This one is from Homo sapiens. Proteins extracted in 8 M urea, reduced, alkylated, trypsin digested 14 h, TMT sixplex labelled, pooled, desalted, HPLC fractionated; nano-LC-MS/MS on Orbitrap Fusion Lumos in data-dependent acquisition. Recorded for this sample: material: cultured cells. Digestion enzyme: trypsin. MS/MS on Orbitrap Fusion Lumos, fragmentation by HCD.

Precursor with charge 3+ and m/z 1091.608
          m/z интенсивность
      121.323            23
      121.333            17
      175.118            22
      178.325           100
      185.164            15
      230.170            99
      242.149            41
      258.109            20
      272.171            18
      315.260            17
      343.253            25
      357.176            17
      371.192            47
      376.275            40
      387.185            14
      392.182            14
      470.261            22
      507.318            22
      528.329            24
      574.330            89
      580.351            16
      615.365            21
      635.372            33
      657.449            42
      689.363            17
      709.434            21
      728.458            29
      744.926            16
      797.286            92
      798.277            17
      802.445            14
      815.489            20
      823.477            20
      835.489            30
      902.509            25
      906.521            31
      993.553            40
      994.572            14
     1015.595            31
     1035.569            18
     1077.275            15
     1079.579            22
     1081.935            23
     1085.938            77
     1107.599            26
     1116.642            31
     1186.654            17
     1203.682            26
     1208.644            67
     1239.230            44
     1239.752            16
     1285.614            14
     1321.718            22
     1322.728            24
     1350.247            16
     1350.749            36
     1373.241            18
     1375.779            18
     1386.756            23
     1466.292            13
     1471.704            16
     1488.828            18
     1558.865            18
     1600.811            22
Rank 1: [+229.1629]-IGQSLSSLTSPAEQGVLSEK[+229.1629]IDSLQAR
P(correct): 0.99
Not ruled out: none
Theoretical neutral mass: 3271.8029 Da | Residues whose order the peaks leave open: G2-Q3, P11-V16, S18-E19, S23-A26
Explained peaks: 175.118 y1; 230.170 cleaved tag; 315.260 a1; 343.253 b1; 357.176 int(TSPA); 528.329 b3; 574.330 y5; 580.351 y8++; 615.365 b4; 689.363 y6; 728.458 b5; 744.926 y11++; 802.445 y7; 815.489 b6; 902.509 b7; 1015.595 b8; 1035.569 y17++; 1085.938 precursor-NH3+++; 1116.642 b9; 1186.654 b10-NH3; 1203.682 b10; 1350.247 b22++; 1350.749 b22++ 13C; 1373.241 y24++; 1375.779 y10